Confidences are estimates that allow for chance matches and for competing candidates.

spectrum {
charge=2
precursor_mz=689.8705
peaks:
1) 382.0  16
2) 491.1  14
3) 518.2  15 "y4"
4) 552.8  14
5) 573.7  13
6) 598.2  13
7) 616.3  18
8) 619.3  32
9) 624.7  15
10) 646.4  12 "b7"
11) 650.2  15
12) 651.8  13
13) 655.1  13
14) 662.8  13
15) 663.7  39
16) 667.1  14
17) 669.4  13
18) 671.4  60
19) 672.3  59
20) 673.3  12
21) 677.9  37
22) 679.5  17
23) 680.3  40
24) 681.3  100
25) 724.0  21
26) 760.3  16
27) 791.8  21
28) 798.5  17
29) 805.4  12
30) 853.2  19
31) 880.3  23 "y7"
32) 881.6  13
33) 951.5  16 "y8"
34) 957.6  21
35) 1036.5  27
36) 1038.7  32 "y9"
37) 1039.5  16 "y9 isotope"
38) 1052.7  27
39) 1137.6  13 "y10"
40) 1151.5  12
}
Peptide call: VAAVSAFQSETIR
P(correct): 99%
Alternative assignments: none
Modified residues: none; Chemical formula: C60H99N17O20; Calculated mass: 1377.7252 Da; Mass error: +0.9 ppm; Source protein: Translocase of chloroplast (KP509_23G050000, A0A8T2RZP2); Taxon: Ceratopteris richardii; Neutral mass: 1377.726 Da; Residues whose order the peaks leave open: V1-A3, Q8-S9, E10-R13

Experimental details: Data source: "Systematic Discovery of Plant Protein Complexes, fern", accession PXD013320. Sampled organism(s): Ceratopteris richardii. Experimental condition: run type: fraction series; material: frond extract; extract: native extract, size exclusion chromatography. The digest was prepared with trypsin. Instrument | Orbitrap Fusion. Fragment tolerance: 0.5 m/z.